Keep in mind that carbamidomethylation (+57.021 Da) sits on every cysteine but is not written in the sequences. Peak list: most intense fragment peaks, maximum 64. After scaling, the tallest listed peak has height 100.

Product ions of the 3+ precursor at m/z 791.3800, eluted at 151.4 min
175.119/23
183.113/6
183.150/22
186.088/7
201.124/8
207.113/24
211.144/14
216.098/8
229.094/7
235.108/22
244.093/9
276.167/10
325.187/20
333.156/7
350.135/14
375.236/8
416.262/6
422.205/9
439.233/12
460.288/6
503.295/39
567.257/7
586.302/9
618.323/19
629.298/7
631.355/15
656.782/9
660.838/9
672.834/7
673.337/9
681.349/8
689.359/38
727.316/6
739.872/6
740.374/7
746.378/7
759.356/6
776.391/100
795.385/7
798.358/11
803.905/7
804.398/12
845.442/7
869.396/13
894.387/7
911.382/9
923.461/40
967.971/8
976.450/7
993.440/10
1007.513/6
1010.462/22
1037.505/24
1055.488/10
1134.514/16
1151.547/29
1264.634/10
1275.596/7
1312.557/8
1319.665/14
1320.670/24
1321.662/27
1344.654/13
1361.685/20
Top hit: YAFGQETNVPLNNFSADQVTR as its M+1 isotope (very likely, 85%) or other (long shot, 15%)
PTMs: none
Formula: C104H155N29O35
Theoretical neutral mass: 2370.1240 Da
Share of listed intensity explained: 68%
From protein: NADH dehydrogenase [ubiquinone] 1 alpha subcomplex subunit 2 (NDUFA2, O43678)
Organism: Homo sapiens
Observed mass: 2371.118 Da (M+1 peak)
Fragment annotation: 175.119: y1+, 183.113: VT-H2O internal, 183.150: PL-CO internal, 186.088: GQ internal, 201.124: VT internal, 207.113: a2+, 211.144: PL internal, 216.098: TN internal, 229.094: NN internal, 235.108: b2+, 244.093: DQ internal, 276.167: y2+, 325.187: PLN internal, 333.156: FGQ internal, 375.236: y3+, 439.233: PLNN internal, 503.295: y4+, 567.257: b5+, 586.302: PLNNF internal, 618.323: y5+, 672.834: y12-NH3++, 673.337: PLNNFS internal, 681.349: y12++, 689.359: y6+, 776.391: y7+, 923.461: y8+, 993.440: b9-NH3+, 1010.462: b9+, 1037.505: y9+, 1134.514: y10-NH3+, 1151.547: y10+, 1264.634: y11+, 1344.654: y12-NH3+, 1361.685: y12+

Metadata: Sampled organism(s): Homo sapiens. Experimental condition: material: colon mucosa biopsy (sigmoid); clinical group: ulcerative colitis (non-inflamed tissue); method: nanoLC C18, Q Exactive Plus, positive DDA, label-free. Protein digestion was performed with trypsin. Fragment ions were generated by HCD.